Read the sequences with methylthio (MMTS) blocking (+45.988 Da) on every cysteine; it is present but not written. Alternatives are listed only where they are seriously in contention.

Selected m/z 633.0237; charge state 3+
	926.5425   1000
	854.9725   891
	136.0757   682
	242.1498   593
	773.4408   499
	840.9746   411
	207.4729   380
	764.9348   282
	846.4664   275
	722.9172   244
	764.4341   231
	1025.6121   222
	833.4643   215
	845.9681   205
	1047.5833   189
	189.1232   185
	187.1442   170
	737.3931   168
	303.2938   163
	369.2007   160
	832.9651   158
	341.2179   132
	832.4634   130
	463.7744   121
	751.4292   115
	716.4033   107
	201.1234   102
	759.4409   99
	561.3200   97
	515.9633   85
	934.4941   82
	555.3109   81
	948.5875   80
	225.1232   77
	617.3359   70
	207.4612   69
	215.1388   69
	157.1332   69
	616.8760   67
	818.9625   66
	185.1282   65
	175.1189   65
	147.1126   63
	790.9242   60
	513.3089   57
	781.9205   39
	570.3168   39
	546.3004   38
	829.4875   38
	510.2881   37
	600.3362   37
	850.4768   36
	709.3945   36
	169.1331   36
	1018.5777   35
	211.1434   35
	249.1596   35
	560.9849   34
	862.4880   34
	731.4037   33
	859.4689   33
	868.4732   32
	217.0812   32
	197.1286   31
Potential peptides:
1. KTQLEHILLRPDTYIG | 99%
Molecular formula: C86H141N23O25 | Matched intensity: 50% | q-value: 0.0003 | Measured neutral mass: 1896.049 Da
Peaks accounted for: Y immonium 136.0757 | y2 189.1232 | int. DT 217.0812 | int. QL 242.1498 | b6^2 369.2007 | b5 600.3362 | b10^2 616.8760 | a6 709.3945 | b12^2 722.9172 | b6 737.3931 | b13-H2O^2 764.4341 | b13-NH3^2 764.9348 | b13^2 773.4408 | b7-H2O 832.4634 | b14-H2O^2 845.9681 | b14-NH3^2 846.4664 | b7 850.4768 | b14^2 854.9725 | y8 934.4941 | y9 1047.5833

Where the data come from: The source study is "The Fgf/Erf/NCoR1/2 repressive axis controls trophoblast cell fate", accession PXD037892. Source species: Mus musculus. The sample: strain: TSGFP trophoblast stem cell line; material: trophoblast stem cells; genotype: Tbl1x-3xFlag overexpression; treatment: PD0325901; dose: 3 µM; extract: anti-FLAG co-immunoprecipitation of nuclear extract, on-bead digest; method: Q Exactive HF. Enzyme used for proteolysis: trypsin. Fragmentation by HCD.